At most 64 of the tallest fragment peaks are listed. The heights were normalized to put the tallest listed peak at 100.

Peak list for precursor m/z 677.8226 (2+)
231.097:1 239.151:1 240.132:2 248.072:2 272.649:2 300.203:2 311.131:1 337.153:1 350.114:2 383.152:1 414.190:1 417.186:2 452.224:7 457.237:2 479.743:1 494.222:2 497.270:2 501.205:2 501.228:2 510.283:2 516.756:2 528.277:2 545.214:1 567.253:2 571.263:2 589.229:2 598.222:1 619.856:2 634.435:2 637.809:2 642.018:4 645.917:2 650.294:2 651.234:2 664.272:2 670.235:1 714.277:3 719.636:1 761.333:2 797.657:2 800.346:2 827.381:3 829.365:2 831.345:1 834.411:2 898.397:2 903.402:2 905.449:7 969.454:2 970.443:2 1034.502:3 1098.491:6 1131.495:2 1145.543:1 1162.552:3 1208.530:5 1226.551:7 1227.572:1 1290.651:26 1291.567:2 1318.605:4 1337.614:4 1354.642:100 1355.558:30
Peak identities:
y3 +YNR 452.224
y4 +D 567.253
y5 +M(ox) 714.277
y6 +I 827.381
y6++ 414.190
y7 +A 898.397
y8 +A 969.454
y9 +E 1098.491
y10 +Q 1226.551
b4 457.237
b5 +A 528.277
y5-CH4SO 650.294
y7-CH4SO 834.411
y8-CH4SO 905.449
y10-CH4SO 1162.552
y10-H2O 1208.530
b2-H2O 239.151
b2-NH3 240.132
parent 1354.642
Call: KQEAAIM(ox)DYNR (prob. 0.99)
Modifications: oxidation on M7
Theoretical neutral mass: 1353.6347 Da
Precursor error: -3.0 ppm
Share of listed intensity explained: 54%
Backbone bonds with an ion: 8 of 10
Measured neutral mass: 1353.631 Da

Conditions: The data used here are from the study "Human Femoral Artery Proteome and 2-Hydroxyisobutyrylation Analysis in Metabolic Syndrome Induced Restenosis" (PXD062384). Derived from Homo sapiens. Digested with trypsin. The mass spectrometer used for acquisition was timsTOF Pro. Peaks come from MaxQuant's processed lists, in which most multiply charged fragments are given as 1+.